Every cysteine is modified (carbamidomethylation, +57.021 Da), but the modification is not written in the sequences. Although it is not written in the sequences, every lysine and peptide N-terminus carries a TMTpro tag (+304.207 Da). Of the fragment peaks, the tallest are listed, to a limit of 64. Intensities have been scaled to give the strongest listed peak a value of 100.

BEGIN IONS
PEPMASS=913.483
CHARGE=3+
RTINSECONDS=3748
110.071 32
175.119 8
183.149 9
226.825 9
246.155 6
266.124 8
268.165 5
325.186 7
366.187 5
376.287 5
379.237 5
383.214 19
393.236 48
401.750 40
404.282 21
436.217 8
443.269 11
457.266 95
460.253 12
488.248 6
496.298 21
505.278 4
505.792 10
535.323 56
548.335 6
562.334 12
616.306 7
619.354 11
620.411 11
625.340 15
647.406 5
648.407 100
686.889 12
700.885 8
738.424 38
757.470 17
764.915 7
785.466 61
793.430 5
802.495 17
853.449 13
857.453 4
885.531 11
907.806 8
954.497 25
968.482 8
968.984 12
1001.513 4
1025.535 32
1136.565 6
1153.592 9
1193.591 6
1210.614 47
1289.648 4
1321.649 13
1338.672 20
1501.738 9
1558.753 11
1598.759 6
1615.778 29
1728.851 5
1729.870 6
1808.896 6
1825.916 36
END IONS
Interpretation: VMIHQPLGGYQGQATDIEIHAR 0.99
Modifications: only the fixed ones | Calculated monoisotopic mass: 2737.4295 Da | Backbone bonds with an ion: 21 of 21 | Observed mass: 2737.427 Da
Explained peaks:
ion	m/z
y1	175.119
y2	246.155
y3	383.214
y4	496.298
y5	625.340
y6	738.424
y7	853.449
y8	954.497
y9	1025.535
y10	1153.592
y11	1210.614
y12	1338.672
y13	1501.738
y14	1558.753
y15	1615.778
y16	1728.851
y17	1825.916
b1	404.282
b2	535.323
b3	648.407
b4	785.466
b4++	393.236
b5++	457.266
b6++	505.792
b7++	562.334
b9++	619.354
b10++	700.885
b11++	764.915
b12++	793.430
b13++	857.453
y3-NH3	366.187
y10-NH3	1136.565
y11-NH3	1193.591
y12-NH3	1321.649
y15-NH3	1598.759
y17-NH3	1808.896
y18-H2O++	968.482
y18-NH3++	968.984
a1	376.287
a3	620.411
a4	757.470
parent-NH3+++	907.806
int(HQ)	266.124
int(PLG)	268.165
int(PLGG)	325.186
int(PLGGY)	488.248
int(PLGGYQ)	616.306
imm H	110.071

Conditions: Protease for the digest: trypsin. Acquired on Orbitrap Fusion Lumos.